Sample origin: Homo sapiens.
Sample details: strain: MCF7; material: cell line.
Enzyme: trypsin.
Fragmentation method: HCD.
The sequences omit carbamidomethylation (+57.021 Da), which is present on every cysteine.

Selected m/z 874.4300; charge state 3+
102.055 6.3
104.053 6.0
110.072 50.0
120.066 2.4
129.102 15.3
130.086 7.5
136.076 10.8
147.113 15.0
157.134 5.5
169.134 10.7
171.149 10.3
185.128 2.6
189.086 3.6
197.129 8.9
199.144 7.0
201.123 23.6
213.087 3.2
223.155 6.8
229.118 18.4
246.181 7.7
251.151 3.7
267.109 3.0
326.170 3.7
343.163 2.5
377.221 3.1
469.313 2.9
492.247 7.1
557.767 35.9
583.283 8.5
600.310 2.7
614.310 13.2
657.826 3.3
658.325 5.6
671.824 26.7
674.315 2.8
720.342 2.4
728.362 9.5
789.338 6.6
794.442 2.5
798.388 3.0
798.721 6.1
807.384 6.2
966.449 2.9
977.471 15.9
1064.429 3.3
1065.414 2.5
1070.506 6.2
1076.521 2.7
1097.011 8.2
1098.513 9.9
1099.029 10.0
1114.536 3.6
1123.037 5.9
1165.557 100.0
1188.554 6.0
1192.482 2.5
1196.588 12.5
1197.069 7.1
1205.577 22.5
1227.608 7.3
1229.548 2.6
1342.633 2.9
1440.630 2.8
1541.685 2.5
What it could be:
#1 VEPVGHADTGLEHIPNFSLDDMVK with an M+1 precursor (0.90)
Monoisotopic mass: 2619.2639 Da
Share of listed intensity explained: 64%
Protein: Partitioning defective 3 homolog (PARD3, Q8TEW0)
Taxon: Homo sapiens
Residues whose order the peaks leave open: V1-E2, G5-L11, P15-F17, S18-D20
Ion assignments:
147.113 → y(1)
246.181 → y(2)
377.221 → y(3)
492.247 → y(4)
807.384 → y(7)
1165.557 → y(10)
583.283 → y(10)^2
1098.513 → y(20)^2
1196.588 → y(22)^2
229.118 → b(2)
326.170 → b(3)
1076.521 → b(11)
1205.577 → b(12)
1342.633 → b(13)
671.824 → b(13)^2
728.362 → b(14)^2
129.102 → y(1)-H2O
130.086 → y(1)-NH3
201.123 → a(2)
169.134 → int. PV-CO
197.129 → int. PV
223.155 → int. HI-CO
251.151 → int. HI
267.109 → int. EH
674.315 → int. PNFSLD
102.055 → E immonium
104.053 → M immonium
110.072 → H immonium